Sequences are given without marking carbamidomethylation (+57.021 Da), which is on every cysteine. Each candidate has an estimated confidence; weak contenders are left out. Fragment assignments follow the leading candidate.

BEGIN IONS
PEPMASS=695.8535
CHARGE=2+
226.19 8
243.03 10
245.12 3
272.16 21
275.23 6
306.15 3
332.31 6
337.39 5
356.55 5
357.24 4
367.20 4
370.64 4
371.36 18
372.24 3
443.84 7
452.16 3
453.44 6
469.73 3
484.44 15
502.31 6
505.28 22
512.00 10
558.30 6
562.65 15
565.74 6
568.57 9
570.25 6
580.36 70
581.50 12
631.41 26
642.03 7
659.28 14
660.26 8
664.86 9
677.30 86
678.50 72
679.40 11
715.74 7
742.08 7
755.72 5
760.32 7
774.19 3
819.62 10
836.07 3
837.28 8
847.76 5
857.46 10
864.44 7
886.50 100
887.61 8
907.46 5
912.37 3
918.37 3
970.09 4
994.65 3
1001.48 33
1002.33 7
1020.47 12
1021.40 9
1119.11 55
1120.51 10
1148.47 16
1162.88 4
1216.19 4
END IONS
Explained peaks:
243.03	b2
272.16	y2
371.36	y3
443.84	y8 2+
484.44	y4
505.28	b4
631.41	y5
760.32	b7
886.50	y8
887.61	y8 isotope
907.46	b8
1001.48	y9
1020.47	b9
1021.40	b9 isotope
1148.47	y10
Peptide call: (+26)-ESFDPSAFLVPR (favoured, 80%); or another sequence or form (outside chance, 20%)
Measured neutral mass: 1389.692 Da

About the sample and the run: organism=Homo sapiens. Sample details: strain: MCF-7; material: cells; extract: immunoprecipitate, in-gel trypsin digest. Digest: trypsin. The fragment scans are low resolution (about ±0.5 m/z).